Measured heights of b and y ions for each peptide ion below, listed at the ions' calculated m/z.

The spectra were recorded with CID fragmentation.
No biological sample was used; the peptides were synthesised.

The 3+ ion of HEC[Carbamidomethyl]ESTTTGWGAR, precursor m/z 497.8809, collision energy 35
152.092 1 y3 2+
175.119 4 y1
214.073 1 b3 2+
245.132 5 y4 2+
246.156 5 y2
267.109 1 b2
273.643 3 y5 2+
278.595 1 b4 2+
303.178 17 y3
322.111 2 b5 2+
324.167 10 y6 2+
372.634 4 b6 2+
374.690 8 y7 2+
423.158 5 b7 2+
425.214 4 y8 2+
427.139 3 b3
473.682 20 b8 2+
489.257 100 y4
502.193 1 b9 2+
533.252 2 y10 2+
546.278 29 y5
556.182 2 b4
595.233 10 b10 2+
613.267 1 y11 2+
623.743 23 b11 2+
643.214 5 b5
647.326 12 y6
659.262 7 b12 2+
744.262 6 b6
748.374 7 y7
845.309 4 b7
849.421 5 y8
936.453 1 y9
946.357 1 b8
1003.379 2 b9

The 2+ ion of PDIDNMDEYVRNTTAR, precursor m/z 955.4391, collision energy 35
326.171 1 b3
347.204 1 y3
441.198 4 b4
448.251 2 y4
490.767 3 y8 2+
555.241 18 b5
555.289 18 y9 2+
562.294 3 y5
612.802 2 y10 2+
678.322 3 y11 2+
686.281 2 b6
718.395 4 y6
731.817 1 b12 2+
735.344 80 y12 2+
782.341 1 b13 2+
792.857 4 y13 2+
801.308 14 b7
817.464 2 y7
832.865 1 b14 2+
849.399 100 y14 2+
868.383 1 b15 2+
906.913 5 y15 2+
930.351 1 b8
980.527 4 y8
1093.414 2 b9
1109.570 20 y9
1192.483 1 b10
1224.597 1 y10
1348.584 3 b11
1355.637 1 y11
1462.627 1 b12
1469.680 1 y12
1563.674 1 b13
1664.722 1 b14
1697.791 1 y14
1735.759 3 b15

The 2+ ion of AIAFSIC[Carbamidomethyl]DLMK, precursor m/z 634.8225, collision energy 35
185.128 8 b2
256.166 24 b3
278.153 8 y2
390.193 2 y6 2+
391.237 7 y3
403.234 14 b4
433.709 1 y7 2+
490.266 28 b5
506.264 17 y4
507.243 12 y8 2+
542.762 56 y9 2+
599.304 6 y10 2+
603.350 23 b6
666.295 52 y5
763.381 6 b7
779.379 39 y6
866.411 100 y7
878.408 5 b8
991.492 11 b9
1013.479 62 y8
1084.517 79 y9
1122.532 19 b10
1197.601 1 y10

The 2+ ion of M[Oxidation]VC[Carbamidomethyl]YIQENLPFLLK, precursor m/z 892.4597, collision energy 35
260.197 2 y2
373.281 5 y3
407.142 13 b3
422.768 3 y7 2+
487.289 1 y8 2+
520.349 3 y4
551.319 2 y9 2+
570.205 14 b4
607.861 1 y10 2+
617.402 100 y5
683.289 22 b5
689.392 1 y11 2+
730.486 14 y6
769.408 18 y12 2+
811.348 10 b6
818.942 6 y13 2+
844.529 22 y7
940.390 9 b7
973.572 31 y8
1054.433 9 b8
1101.630 58 y9
1167.517 56 b9
1214.714 27 y10
1264.570 3 b10
1377.778 18 y11
1411.638 5 b11
1524.723 12 b12
1537.808 17 y12
1636.877 1 y13
1637.807 14 b13

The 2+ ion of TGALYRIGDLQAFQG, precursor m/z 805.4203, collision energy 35
230.114 1 b3
343.198 2 b4
351.166 10 y3
422.203 9 y4
506.261 3 b5
530.793 1 b10 2+
550.262 15 y5
594.822 4 b11 2+
630.341 29 b12 2+
634.325 1 y11 2+
662.362 25 b6
663.346 15 y6
690.867 6 y12 2+
703.875 28 b13 2+
726.386 1 y13 2+
754.896 1 y14 2+
767.904 100 b14 2+
775.446 31 b7
778.373 5 y7
832.468 17 b8
835.394 9 y8
947.495 20 b9
948.479 23 y9
1060.579 46 b10
1104.580 11 y10
1188.637 58 b11
1259.674 41 b12
1267.643 8 y11
1380.727 1 y12
1406.743 39 b13
1451.764 1 y13
1508.786 1 y14